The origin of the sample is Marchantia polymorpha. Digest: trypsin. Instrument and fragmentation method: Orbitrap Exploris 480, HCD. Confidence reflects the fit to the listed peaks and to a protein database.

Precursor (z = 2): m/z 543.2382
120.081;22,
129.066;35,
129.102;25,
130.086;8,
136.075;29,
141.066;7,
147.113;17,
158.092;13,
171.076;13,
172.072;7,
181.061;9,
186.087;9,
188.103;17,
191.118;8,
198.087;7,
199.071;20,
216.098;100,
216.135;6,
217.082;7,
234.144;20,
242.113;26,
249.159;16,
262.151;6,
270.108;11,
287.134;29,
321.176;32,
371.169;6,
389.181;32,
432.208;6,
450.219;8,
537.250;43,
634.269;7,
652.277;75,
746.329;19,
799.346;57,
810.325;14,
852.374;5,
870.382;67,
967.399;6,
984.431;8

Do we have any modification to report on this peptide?
No, nothing to report.

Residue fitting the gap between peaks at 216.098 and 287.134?
Difference 71.036, in line with alanine (A) (residue mass 71.037).

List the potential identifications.
TNAFDSESSK
P(correct): 99%
Next best: -

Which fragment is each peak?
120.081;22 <immonium F>,
129.066;35 <unassigned>,
129.102;25 <y1-H2O>,
130.086;8 <y1-NH3>,
136.075;29 <unassigned>,
141.066;7 <unassigned>,
147.113;17 <y1>,
158.092;13 <NA-CO internal>,
171.076;13 <unassigned>,
172.072;7 <unassigned>,
181.061;9 <unassigned>,
186.087;9 <NA internal>,
188.103;17 <a2>,
191.118;8 <unassigned>,
198.087;7 <b2-H2O>,
199.071;20 <b2-NH3>,
216.098;100 <b2>,
216.135;6 <y2-H2O>,
217.082;7 <SE internal>,
234.144;20 <y2>,
242.113;26 <unassigned>,
249.159;16 <unassigned>,
262.151;6 <unassigned>,
270.108;11 <b3-NH3>,
287.134;29 <b3>,
321.176;32 <y3>,
371.169;6 <unassigned>,
389.181;32 <unassigned>,
432.208;6 <y4-H2O>,
450.219;8 <y4>,
537.250;43 <y5>,
634.269;7 <y6-H2O>,
652.277;75 <y6>,
746.329;19 <unassigned>,
799.346;57 <y7>,
810.325;14 <unassigned>,
852.374;5 <y8-H2O>,
870.382;67 <y8>,
967.399;6 <y9-NH3>,
984.431;8 <y9>

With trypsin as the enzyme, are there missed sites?
Missed cleavages: none.